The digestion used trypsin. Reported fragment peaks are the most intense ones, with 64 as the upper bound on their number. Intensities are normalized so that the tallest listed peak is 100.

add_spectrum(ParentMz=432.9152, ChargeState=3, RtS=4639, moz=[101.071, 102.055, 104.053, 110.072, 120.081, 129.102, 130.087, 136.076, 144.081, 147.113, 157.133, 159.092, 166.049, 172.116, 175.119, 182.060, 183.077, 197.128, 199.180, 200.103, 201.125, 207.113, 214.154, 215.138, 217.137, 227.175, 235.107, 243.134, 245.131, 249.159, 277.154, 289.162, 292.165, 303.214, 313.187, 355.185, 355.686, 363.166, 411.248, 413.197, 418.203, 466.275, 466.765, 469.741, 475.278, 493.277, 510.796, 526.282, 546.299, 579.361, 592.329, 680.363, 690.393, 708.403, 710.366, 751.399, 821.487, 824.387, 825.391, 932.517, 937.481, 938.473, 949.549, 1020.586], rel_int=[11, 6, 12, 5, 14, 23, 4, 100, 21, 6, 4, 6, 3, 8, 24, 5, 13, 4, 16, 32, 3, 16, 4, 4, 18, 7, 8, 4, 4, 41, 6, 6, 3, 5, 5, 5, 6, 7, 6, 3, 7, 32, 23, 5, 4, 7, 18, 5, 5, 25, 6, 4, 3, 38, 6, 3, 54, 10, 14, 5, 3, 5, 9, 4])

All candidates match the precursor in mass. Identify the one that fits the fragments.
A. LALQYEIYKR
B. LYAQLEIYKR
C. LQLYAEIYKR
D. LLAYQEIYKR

B, i.e. LYAQLEIYKR. b and y ions matched to peaks: 6 for A, 13 for B, 6 for C and 7 for D.

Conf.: 0.99
Peak assignments:
y1 +R 175.119
y2 +K 303.214
y3 +Y 466.275
y4 +I 579.361
y5 +E 708.403
y6 +L 821.487
y6^2 411.248
y7 +Q 949.549
y7^2 475.278
y8 +A 1020.586
y8^2 510.796
y9^2 +Y 592.329
b2 +LY 277.154
y5-H2O 690.393
y7-NH3 932.517
y7-NH3^2 466.765
a2 249.159
int AQ 200.103
int YA-CO 207.113
int LE-CO 215.138
int YA 235.107
int LE 243.134
int YK 292.165
int AQL 313.187
int YAQ 363.166
imm(Q) 101.071
imm(E) 102.055
imm(Y) 136.076